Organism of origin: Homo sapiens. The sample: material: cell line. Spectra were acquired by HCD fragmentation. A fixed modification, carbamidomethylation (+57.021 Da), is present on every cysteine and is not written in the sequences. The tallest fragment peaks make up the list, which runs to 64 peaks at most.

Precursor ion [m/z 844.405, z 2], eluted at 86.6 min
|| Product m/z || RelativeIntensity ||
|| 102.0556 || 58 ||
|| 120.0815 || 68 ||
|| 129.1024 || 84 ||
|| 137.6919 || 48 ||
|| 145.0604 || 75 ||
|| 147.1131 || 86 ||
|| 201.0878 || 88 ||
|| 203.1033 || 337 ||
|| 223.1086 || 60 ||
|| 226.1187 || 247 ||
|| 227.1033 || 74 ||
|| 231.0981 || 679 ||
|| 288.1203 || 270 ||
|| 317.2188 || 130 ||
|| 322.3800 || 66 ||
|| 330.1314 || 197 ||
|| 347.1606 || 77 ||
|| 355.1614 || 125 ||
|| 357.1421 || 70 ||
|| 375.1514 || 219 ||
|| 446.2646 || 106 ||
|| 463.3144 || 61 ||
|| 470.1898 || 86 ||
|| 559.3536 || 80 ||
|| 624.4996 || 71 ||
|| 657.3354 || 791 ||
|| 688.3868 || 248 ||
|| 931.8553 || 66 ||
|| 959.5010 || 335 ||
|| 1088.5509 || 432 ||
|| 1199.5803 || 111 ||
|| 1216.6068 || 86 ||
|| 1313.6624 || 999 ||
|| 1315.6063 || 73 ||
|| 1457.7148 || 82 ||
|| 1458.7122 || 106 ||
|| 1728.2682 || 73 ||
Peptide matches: {"TEGSPQEDGVELEGLK": "99%"}
PTMs: none
Calculated mass: 1686.7948 Da
Matched intensity: 84%
Bonds covered: 10 of 15
Protein: DNA topoisomerase 2-alpha (TOP2A, P11388)
Position in protein: 1244-1259
Neutral mass: 1686.795 Da
Order taken from the database: T1-E2, D8-V10, E11-L12, G14-L15
Interpreted peaks: y1 147.1131, y3 317.2188, y4 446.2646, y6 688.3868, y9 959.5010, y10 1088.5509, y11 1216.6068, y12 1313.6624, y12²⁺ 657.3354, y14 1457.7148, b2 231.0981, b3 288.1203, b4 375.1514, y1-H2O 129.1024, y11-NH3 1199.5803, b4-H2O 357.1421, a2 203.1033, GS internal 145.0604, PQ internal 226.1187, PQE internal 355.1614, PQED internal 470.1898, E immonium 102.0556, y14+i 1458.7122